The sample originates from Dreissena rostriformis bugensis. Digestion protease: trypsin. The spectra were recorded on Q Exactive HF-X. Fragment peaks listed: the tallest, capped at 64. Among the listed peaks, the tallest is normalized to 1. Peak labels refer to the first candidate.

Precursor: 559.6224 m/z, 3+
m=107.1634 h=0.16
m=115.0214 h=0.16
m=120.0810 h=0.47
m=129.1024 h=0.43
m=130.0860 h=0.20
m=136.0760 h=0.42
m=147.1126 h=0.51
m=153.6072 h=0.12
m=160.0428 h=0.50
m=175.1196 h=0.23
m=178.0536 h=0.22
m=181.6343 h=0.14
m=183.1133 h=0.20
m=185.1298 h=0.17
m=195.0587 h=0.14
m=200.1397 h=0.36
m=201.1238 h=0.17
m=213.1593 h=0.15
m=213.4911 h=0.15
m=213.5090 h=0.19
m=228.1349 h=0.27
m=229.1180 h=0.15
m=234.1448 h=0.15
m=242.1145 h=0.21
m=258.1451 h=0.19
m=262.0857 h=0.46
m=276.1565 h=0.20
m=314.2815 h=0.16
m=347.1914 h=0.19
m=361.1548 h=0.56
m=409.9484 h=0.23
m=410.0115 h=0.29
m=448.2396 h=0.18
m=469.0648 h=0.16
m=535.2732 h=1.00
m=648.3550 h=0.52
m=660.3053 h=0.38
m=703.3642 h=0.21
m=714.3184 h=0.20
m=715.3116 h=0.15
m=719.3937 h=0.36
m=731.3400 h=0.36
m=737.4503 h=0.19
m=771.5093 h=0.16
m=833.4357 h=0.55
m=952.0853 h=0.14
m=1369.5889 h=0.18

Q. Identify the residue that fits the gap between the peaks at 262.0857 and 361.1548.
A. A difference of 99.0691 is observed; it matches valine (V), residue mass 99.0684.

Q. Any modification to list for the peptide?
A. Yes, record oxidation on M1.

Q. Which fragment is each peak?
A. 129.1024 = y1-H2O, 130.0860 = y1-NH3, 147.1126 = y1, 183.1133 = int(IS-H2O), 185.1298 = int(LA), 200.1397 = int(LN-CO), 201.1238 = int(IS), 213.1593 = int(VL), 228.1349 = int(LN), 258.1451 = y2-H2O, 262.0857 = b2, 276.1565 = y2, 347.1914 = y3, 361.1548 = b3, 448.2396 = y4, 535.2732 = y5, 648.3550 = y6, 660.3053 = b6, 714.3184 = b7-NH3, 719.3937 = y7, 731.3400 = b7, 833.4357 = y8

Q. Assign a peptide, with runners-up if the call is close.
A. M(+15.99)NVLADALNAISTAEK
Confidence: confident, 99%

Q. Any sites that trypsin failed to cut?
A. No, none.

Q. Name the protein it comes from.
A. 40S ribosomal protein S15a (DPMN_024297, A0A9D4LNM8, Dreissena polymorpha), residues 4 to 19.

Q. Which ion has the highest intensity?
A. m/z 535.2732 corresponds to y5, i.e. the last 5 residues (STAEK), charge 1+.